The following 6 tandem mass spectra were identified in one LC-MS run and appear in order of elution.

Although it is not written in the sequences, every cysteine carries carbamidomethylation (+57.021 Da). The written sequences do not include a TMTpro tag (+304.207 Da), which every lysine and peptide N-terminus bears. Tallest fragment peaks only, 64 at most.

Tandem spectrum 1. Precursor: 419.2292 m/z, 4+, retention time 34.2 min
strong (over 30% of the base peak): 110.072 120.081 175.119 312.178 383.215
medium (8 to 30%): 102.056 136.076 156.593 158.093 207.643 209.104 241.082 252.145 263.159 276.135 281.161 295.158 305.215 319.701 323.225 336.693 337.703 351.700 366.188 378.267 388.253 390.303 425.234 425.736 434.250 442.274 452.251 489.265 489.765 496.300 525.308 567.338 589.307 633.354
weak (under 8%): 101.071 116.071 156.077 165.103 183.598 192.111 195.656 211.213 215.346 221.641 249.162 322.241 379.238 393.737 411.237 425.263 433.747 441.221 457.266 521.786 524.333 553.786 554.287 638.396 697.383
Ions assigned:
immonium Q: 101.071
immonium E: 102.056
immonium H: 110.072
immonium F: 120.081
y2 2+: 156.593
y1-NH3: 158.093
y1: 175.119
y3-NH3 2+: 183.598
y3 2+: 192.111
int. AH: 209.104
int. FQ: 276.135
b2 2+: 295.158
cleaved tag: 305.215
y2: 312.178
b3 2+: 351.700
y3-NH3: 366.188
y3: 383.215
b4 2+: 425.234
b4 2+ isotope: 425.736
b1: 452.251
b5 2+: 489.265
b5 2+ isotope: 489.765
y4: 496.300
b2-CH4SO: 525.308
b6 2+: 553.786
b6 2+ isotope: 554.287
y5: 567.338
b2: 589.307
b3-CH4SO: 638.396
First choice: M(ox)HLFQEAIAHR picked at isotope +1 (very strong, 99%)
Formula: C68[13C]7H118N20[15N]2O19S | Theoretical neutral mass: 1671.8840 Da | Matched intensity: 68% | From protein: GATOR1 complex protein DEPDC5 (DEPDC5, O75140) | Stretches of unproven order: none

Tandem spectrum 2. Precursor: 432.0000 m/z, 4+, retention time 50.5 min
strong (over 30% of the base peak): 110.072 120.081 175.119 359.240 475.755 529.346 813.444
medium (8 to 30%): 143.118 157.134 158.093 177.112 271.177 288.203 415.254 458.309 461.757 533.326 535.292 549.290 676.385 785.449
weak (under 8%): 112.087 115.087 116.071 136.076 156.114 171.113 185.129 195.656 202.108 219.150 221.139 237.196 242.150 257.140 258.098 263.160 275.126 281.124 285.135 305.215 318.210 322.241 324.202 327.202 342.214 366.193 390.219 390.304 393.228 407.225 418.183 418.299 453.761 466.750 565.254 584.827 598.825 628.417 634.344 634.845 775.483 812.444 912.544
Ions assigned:
immonium H: 110.072
immonium R-NH3: 112.087
immonium F: 120.081
int. VA-CO: 143.118
int. AL-CO: 157.134
y1-NH3: 158.093
int. VA: 171.113
y1: 175.119
int. AL: 185.129
int. AVA: 242.150
int. HF-CO: 257.140
y2-NH3: 271.177
int. HH: 275.126
int. E(me)H: 281.124
int. HF: 285.135
y2: 288.203
cleaved tag: 305.215
y3-NH3: 342.214
y3: 359.240
a1: 390.304
b4 2+: 407.225
int. E(me)HH: 418.183
b1: 418.299
y4: 458.309
b5-H2O 2+: 466.750
b5 2+: 475.755
y5: 529.346
b2: 533.326
b6 2+: 549.290
int. E(me)HHF: 565.254
b7 2+: 598.825
y6: 628.417
b8 2+: 634.344
b8 2+ isotope: 634.845
b3: 676.385
y7: 775.483
a4: 785.449
b4: 813.444
y8: 912.544
First choice: IDE(me)HHFVAVALR (strong, 90%)
Formula: C73[13C]7H126N20[15N]2O20 | Theoretical neutral mass: 1723.9694 Da | Matched intensity: 84% | From protein: L-aminoadipate-semialdehyde dehydrogenase-phosphopantetheinyl transferase (AASDHPPT, Q9NRN7) | Stretches of unproven order: none

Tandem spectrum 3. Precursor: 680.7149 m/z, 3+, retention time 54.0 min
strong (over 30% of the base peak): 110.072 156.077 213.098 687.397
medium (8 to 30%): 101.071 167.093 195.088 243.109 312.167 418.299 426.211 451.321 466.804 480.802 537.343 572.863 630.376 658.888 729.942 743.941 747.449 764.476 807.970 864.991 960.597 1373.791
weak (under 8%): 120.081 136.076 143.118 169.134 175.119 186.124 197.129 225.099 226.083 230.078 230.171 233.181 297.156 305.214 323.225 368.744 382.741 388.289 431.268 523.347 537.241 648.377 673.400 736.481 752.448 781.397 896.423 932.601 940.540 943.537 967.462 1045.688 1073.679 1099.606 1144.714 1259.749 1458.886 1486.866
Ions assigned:
immonium Q: 101.071
immonium H: 110.072
immonium F: 120.081
y1: 156.077
int. VP-CO: 169.134
y2-H2O: 195.088
int. VP: 197.129
y2: 213.098
int. DGG: 230.078
int. QN: 243.109
cleaved tag: 305.214
y3: 312.167
b4 2+: 382.741
y4: 426.211
b5 2+: 431.268
b6 2+: 480.802
y5-NH3: 537.241
b7 2+: 537.343
b8 2+: 572.863
b9 2+: 630.376
b3-NH3: 648.377
b10 2+: 658.888
b11 2+: 687.397
a4: 736.481
b12 2+: 743.941
b4-NH3: 747.449
b4: 764.476
y8: 781.397
b13 2+: 807.970
b14 2+: 864.991
y9: 896.423
a6: 932.601
b6: 960.597
y10: 967.462
a7: 1045.688
b7: 1073.679
b8: 1144.714
b9: 1259.749
b11: 1373.791
a12: 1458.886
b12: 1486.866
First choice: RFGVPVIADGGIQNVGH (very strong, 99%)
Formula: C85[13C]7H147N25[15N]2O25 | Theoretical neutral mass: 2039.1237 Da | Matched intensity: 85% | From protein: Inosine-5'-monophosphate dehydrogenase 2 (IMPDH2, P12268) | Stretches of unproven order: R1-V4

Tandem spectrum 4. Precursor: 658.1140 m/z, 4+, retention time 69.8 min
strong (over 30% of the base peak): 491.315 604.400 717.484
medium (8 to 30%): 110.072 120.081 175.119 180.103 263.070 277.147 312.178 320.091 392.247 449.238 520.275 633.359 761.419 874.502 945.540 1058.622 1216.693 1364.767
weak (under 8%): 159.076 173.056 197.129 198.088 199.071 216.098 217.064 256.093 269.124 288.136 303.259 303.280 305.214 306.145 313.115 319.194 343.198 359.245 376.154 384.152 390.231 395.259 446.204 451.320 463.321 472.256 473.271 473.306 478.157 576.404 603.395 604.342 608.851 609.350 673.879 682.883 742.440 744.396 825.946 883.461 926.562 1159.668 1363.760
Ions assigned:
immonium H: 110.072
immonium F: 120.081
int. AS: 159.076
int. DG: 173.056
y1: 175.119
int. GAS-H2O: 198.088
int. GAS: 216.098
int. M(ox)D: 263.070
int. SAF-H2O: 288.136
cleaved tag: 305.214
int. SAF: 306.145
y2: 312.178
int. M(ox)DG: 320.091
int. GTIA: 343.198
int. IM(ox)D: 376.154
b1: 392.247
y3: 449.238
a2: 463.321
y8 2+: 473.271
b2-H2O: 473.306
b2: 491.315
y4: 520.275
a3: 576.404
b3: 604.400
y11 2+: 608.851
y11 2+ isotope: 609.350
y5: 633.359
b4: 717.484
y6-NH3: 744.396
y6: 761.419
y7: 874.502
y8: 945.540
y9: 1058.622
y10: 1159.668
y11: 1216.693
y12: 1363.760
y12 isotope: 1364.767
First choice: SVLIM(ox)DGASAFGTIAIQLAHHR picked at isotope +1 (very strong, 99%)
Formula: C110[13C]7H191N31[15N]2O33S | Theoretical neutral mass: 2627.4178 Da | Matched intensity: 80% | From protein: Quinone oxidoreductase-like protein 1 (CRYZL1, O95825) | Stretches of unproven order: M5-A10

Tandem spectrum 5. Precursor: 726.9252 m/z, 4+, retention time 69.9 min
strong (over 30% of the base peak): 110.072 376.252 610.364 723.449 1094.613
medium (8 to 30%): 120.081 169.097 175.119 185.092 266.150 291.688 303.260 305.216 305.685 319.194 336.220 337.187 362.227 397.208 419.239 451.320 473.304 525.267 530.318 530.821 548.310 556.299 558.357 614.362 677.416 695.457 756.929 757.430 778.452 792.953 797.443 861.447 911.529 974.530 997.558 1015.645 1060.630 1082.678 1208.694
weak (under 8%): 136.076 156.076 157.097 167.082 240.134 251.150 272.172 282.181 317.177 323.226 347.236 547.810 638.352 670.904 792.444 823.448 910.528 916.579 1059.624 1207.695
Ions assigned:
immonium H: 110.072
immonium F: 120.081
int. PS-CO: 157.097
int. PS-H2O: 167.082
int. PA: 169.097
y1: 175.119
int. PS: 185.092
int. PAA: 240.134
int. HL: 251.150
int. PPA: 266.150
y2: 272.172
int. PAL: 282.181
cleaved tag: 305.216
b3 2+: 305.685
int. PPAA: 337.187
b4 2+: 362.227
b1: 376.252
int. PALD: 397.208
y3: 419.239
b2: 473.304
int. PALDGA: 525.267
b8 2+: 530.318
b8 2+ isotope: 530.821
y10 2+: 547.810
y10 2+ isotope: 548.310
y4: 556.299
b3: 610.364
b10 2+: 614.362
b11 2+: 670.904
a4: 695.457
b4: 723.449
b13 2+: 756.929
b13 2+ isotope: 757.430
b14 2+: 792.444
b14 2+ isotope: 792.953
y7: 797.443
y8: 910.528
y8 isotope: 911.529
y9: 997.558
b8: 1059.624
b8 isotope: 1060.630
y10: 1094.613
y11: 1207.695
y11 isotope: 1208.694
First choice: APHLPPAAPALDGALLPSLGALHFPR picked at isotope +1 (very strong, 99%)
Formula: C130[13C]7H216N34[15N]2O33 | Theoretical neutral mass: 2902.6506 Da | Matched intensity: 78% | From protein: Fibrosin-1-like protein (FBRSL1, Q9HCM7) | Stretches of unproven order: P5-A8, P9-A10, D12-G13, G20-L22

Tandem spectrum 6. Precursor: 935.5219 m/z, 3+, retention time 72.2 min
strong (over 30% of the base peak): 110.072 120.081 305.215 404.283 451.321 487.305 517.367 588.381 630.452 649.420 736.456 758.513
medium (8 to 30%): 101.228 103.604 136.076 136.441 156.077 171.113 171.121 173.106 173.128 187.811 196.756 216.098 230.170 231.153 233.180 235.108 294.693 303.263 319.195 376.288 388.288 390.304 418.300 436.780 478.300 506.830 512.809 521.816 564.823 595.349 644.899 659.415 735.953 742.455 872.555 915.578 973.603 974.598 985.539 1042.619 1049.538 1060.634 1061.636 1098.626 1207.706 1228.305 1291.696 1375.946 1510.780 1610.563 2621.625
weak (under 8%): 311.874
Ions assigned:
immonium H: 110.072
immonium F: 120.081
int. NT: 216.098
int. SF: 235.108
y2 2+: 294.693
cleaved tag: 305.215
a1: 376.288
b1: 404.283
y1: 451.321
b2: 517.367
y2: 588.381
b3: 630.452
y3: 659.415
y4-CH4SO: 742.455
b4: 758.513
b5: 872.555
b6: 973.603
b6 isotope: 974.598
y6-CH4SO: 985.539
b7-H2O: 1042.619
y6: 1049.538
b7: 1060.634
b7 isotope: 1061.636
y7-CH4SO: 1098.626
b8: 1207.706
First choice: VLLQNTSFFSSLLNEM(ox)AHK picked at isotope +1 (very strong, 99%)
Formula: C114[13C]14H205N27[15N]4O36S | Theoretical neutral mass: 2802.5235 Da | Matched intensity: 59% | From protein: Importin-11 (IPO11, Q9UI26) | Stretches of unproven order: F9-L13, N14-M16

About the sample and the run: The sample was prepared from Homo sapiens. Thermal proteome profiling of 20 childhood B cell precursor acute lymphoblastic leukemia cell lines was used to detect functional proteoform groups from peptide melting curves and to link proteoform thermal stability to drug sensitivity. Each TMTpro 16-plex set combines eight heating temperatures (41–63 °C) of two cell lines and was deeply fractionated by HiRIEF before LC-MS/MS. Recorded for this sample: material: cells; health: childhood B cell precursor acute lymphoblastic leukemia; extract: soluble protein after heat treatment; fraction: 55. The digestion used trypsin. These are HCD spectra acquired on Q Exactive HF.